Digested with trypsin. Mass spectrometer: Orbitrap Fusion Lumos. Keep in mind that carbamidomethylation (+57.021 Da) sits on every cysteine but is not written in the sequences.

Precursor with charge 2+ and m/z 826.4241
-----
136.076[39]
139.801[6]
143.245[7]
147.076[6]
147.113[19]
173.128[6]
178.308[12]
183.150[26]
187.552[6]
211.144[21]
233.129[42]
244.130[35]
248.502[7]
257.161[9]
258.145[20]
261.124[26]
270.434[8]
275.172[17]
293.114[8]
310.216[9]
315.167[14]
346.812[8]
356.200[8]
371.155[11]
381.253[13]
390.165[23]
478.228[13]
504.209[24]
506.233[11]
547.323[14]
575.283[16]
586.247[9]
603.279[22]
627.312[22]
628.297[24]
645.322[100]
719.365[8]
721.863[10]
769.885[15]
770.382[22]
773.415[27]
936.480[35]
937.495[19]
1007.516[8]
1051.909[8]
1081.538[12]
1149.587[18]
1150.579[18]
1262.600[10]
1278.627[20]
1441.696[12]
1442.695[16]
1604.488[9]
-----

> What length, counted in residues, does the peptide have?
14 residues long.

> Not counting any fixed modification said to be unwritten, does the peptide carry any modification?
No modifications to list.

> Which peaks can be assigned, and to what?
147.113 → y1
275.172 → y2
645.322 → y6
773.415 → y7
936.480 → y8
1149.587 → y10
1278.627 → y11
1441.696 → y12
769.885 → y13^2
211.144 → b2
1007.516 → b8
257.161 → y2-H2O
258.145 → y2-NH3
627.312 → y6-H2O
628.297 → y6-NH3
356.200 → b3-H2O
183.150 → a2
233.129 → int. PY-CO
261.124 → int. PY
293.114 → int. YE
371.155 → int. PGTD
390.165 → int. PYE
504.209 → int. PYEN
603.279 → int. PYENV
136.076 → imm. Y
770.382 → y13^2 iso1
1442.695 → y12 iso1

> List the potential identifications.
IPYENVYKPGTDQK
Est. probability: 99%

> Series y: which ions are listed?
y1, y2, y6, y7, y8, y10, y11, y12 and y13.

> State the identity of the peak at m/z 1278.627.
The peak at m/z 1278.627 is the ion y11, which here means the last 11 residues (ENVYKPGTDQK), charge 1+.

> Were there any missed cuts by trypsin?
Zero missed sites.